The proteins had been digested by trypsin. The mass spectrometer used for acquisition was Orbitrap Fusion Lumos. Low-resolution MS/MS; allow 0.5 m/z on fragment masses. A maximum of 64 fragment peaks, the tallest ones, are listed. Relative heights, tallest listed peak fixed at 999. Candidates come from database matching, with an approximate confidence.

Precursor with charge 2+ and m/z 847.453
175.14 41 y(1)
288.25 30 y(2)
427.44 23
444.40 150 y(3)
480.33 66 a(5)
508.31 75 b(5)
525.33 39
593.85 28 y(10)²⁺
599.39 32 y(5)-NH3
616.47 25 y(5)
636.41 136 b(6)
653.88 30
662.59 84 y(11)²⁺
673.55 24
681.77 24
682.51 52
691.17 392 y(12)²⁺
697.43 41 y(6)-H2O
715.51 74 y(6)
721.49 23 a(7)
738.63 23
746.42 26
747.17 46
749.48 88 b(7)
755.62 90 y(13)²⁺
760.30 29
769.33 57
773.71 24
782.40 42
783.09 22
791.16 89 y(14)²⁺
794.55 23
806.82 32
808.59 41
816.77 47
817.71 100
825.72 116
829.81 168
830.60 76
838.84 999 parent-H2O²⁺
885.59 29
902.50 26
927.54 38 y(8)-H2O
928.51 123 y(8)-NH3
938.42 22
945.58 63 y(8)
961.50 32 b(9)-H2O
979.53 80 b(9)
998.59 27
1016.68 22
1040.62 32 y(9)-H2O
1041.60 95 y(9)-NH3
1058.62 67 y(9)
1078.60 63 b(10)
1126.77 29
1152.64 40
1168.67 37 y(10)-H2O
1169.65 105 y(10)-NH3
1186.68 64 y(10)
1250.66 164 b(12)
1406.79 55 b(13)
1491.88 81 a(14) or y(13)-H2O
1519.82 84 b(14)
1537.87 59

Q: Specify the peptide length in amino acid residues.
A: It has 15 residues.

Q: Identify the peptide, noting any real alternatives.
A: IAEGHQITEVGDRLR [near certain]